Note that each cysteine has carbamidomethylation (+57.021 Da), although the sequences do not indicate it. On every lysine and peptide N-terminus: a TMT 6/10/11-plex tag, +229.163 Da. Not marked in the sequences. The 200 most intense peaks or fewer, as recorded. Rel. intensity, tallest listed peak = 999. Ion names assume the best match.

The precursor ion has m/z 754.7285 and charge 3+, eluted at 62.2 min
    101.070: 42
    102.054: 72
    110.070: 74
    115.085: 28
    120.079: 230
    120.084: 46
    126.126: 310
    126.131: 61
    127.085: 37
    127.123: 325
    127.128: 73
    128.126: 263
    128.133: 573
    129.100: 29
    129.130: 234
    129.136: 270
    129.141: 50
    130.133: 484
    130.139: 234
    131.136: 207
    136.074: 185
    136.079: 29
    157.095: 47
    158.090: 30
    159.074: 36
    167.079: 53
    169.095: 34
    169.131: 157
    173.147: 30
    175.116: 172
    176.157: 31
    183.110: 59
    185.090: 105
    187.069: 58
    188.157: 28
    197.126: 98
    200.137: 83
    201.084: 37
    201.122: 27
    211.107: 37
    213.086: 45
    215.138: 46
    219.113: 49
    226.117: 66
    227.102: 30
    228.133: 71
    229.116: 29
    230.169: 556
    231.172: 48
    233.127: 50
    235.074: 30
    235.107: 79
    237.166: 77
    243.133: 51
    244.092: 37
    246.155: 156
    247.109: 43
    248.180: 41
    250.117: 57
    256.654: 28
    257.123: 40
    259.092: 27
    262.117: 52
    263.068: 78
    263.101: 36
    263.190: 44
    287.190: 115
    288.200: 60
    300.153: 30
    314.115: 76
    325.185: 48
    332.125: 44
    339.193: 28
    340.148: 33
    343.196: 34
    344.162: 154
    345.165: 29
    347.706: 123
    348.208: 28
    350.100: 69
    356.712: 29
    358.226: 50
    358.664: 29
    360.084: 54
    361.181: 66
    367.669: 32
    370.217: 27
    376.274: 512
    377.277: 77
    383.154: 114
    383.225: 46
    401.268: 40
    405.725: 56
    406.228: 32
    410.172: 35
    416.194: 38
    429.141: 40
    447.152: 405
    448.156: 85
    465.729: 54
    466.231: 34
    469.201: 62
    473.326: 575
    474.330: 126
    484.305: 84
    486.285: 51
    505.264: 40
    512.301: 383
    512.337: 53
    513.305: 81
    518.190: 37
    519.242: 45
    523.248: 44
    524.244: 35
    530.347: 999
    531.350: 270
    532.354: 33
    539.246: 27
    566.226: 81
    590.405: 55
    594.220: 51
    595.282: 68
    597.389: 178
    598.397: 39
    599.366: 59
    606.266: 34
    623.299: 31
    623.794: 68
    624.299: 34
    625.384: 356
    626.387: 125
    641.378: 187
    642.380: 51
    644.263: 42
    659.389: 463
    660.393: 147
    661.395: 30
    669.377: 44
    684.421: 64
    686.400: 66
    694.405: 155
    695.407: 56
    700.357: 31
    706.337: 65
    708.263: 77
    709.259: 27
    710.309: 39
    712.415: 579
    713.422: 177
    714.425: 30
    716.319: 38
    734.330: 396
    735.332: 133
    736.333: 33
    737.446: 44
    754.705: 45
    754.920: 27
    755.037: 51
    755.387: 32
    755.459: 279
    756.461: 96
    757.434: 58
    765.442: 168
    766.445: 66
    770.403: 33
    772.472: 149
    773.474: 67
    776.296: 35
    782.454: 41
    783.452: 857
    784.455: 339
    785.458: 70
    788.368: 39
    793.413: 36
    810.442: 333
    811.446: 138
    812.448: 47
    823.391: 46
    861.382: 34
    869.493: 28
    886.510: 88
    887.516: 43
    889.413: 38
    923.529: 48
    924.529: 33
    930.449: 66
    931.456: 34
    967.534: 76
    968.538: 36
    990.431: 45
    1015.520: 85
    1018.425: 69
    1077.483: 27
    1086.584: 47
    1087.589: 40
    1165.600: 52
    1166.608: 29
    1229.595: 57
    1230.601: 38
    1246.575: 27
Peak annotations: 376.274 y1 +K, 473.326 y2 +P, 237.166 y2++, 530.347 y3 +G, 659.389 y4 +E, 772.472 y5 +L, 886.510 y6 +N, 287.190 b1 +G, 512.301 b3 +PQ, 625.384 b4 +I, 712.415 b5 +S, 783.452 b6 +A, 967.534 b8 +PS, 1229.595 b10 +M(ox)D, 512.337 y3-H2O, 641.378 y4-H2O, 869.493 y6-NH3, 694.405 b5-H2O, 765.442 b6-H2O, 1165.600 b10-CH4SO, 484.305 a3, 597.389 a4, 684.421 a5, 755.459 a6, 157.095 int. PS-CO, 159.074 int. SA, 167.079 int. PS-H2O, 169.095 int. AP, 183.110 int. IS-H2O, 185.090 int. PS, 187.069 int. EG, 200.137 int. NL-CO, 201.122 int. IS, 215.138 int. LE-CO, 226.117 int. PQ, 228.133 int. NL, 235.074 int. SM(ox), 235.107 int. DF-CO, 243.133 int. LE, 262.117 int. FN, 263.068 int. M(ox)D, 263.101 int. DF, 300.153 int. LEG, 314.115 int. PSM(ox)-H2O, 332.125 int. PSM(ox), 350.100 int. SM(ox)D, 447.152 int. PSM(ox)D, 594.220 int. PSM(ox)DF, 708.263 int. PSM(ox)DFN, 101.070 immonium Q, 102.054 immonium E, 120.079 immonium F, 230.169 whole tag, 126.126 tag reporter, 126.131 tag reporter, 127.123 tag reporter, 127.128 tag reporter, 128.126 tag reporter, 128.133 tag reporter, 129.130 tag reporter, 129.136 tag reporter, 129.141 tag reporter, 130.133 tag reporter, 130.139 tag reporter, 131.136 tag reporter, 231.172 whole tag isotope, 377.277 y1 isotope, 448.156 int. PSM(ox)D isotope, 474.330 y2 isotope, 513.305 b3 isotope, 531.350 y3 isotope, 532.354 y3 2nd isotope, 598.397 a4 isotope, 626.387 b4 isotope, 642.380 y4-H2O isotope, 660.393 y4 isotope, 661.395 y4 2nd isotope, 695.407 b5-H2O isotope, 713.422 b5 isotope, 714.425 b5 2nd isotope, 756.461 a6 isotope, 766.445 b6-H2O isotope, 773.474 y5 isotope, 784.455 b6 isotope, 785.458 b6 2nd isotope, 887.516 y6 isotope, 968.538 b8 isotope, 1166.608 b10-CH4SO isotope, 1230.601 b10 isotope
Rank 1: GPQISAPSM(ox)DFNLEGPK, confident
Theoretical neutral mass: 2261.1768 Da
Matched intensity: 70%
Bonds covered: 13 of 16
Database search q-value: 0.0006
Protein match: AHNAK nucleoprotein (Ahnak, E9Q616)
Residues: 5224-5240
Species: Mus musculus
Neutral mass: 2261.164 Da

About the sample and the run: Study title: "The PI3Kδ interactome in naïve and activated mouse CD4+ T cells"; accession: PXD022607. The analysed material came from Mus musculus. Sample details: material: CD4+ T cell blasts; extract: streptavidin affinity purification; mixed: p110δ-AviTag vs control pull-down, unstimulated vs TCR-stimulated. The peptides come from proteins digested with trypsin. The fragmentation method was HCD, and the measurements were made on Q Exactive Plus.